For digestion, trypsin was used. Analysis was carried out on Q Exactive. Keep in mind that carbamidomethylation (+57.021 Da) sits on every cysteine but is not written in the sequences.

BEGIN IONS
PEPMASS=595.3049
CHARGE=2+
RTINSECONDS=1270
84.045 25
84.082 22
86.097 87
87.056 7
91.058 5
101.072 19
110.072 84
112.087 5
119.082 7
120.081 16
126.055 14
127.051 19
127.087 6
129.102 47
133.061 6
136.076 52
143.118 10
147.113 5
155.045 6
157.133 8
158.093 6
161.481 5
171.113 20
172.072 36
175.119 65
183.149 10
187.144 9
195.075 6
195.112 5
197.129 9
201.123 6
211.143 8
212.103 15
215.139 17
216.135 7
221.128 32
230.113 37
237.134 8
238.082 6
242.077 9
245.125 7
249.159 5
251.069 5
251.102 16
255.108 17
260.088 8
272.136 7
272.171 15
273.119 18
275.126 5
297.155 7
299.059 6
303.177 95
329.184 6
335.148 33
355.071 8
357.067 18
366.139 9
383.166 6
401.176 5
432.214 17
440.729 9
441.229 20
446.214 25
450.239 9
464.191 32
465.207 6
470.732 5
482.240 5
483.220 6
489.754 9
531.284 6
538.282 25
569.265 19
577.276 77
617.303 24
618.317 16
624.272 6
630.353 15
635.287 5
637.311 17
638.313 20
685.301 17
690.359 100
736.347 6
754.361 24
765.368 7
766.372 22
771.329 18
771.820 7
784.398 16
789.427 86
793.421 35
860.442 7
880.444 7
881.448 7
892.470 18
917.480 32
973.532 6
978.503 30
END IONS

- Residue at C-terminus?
  Arginine [R].

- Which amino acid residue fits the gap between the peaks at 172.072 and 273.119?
  Between the peaks lies a gap of 101.047, matching threonine (T), for which the residue mass is 101.048.

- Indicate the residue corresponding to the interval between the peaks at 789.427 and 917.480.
  Spacing 128.053 -> glutamine (Q), residue mass 128.059.

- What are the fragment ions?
  175.119: y1 +R; 464.191: y3 +CE; 577.276: y4 +L; 690.359: y5 +I; 789.427: y6 +V; 917.480: y7 +Q; 172.072: b2 +GN; 273.119: b3 +T; 401.176: b4 +Q; 158.093: y1-NH3; 450.239: y7-H2O++; 155.045: b2-NH3; 255.108: b3-H2O; 383.166: b4-H2O; 482.240: b5-H2O; 483.220: b5-NH3; 245.125: a3; 329.184: TQV internal; 84.045: Imm-E-H2O; 86.097: Imm-L/I; 87.056: Imm-N; 101.072: Imm-Q; 112.087: Imm-R-NH3

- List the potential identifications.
  GNTQVILCER
Probability: 0.99
Other possibilities: none in contention

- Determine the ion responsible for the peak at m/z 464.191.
  Peak at m/z 464.191, assigned y3: the last 3 residues (CER), charge 1+.

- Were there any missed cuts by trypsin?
  No site was missed.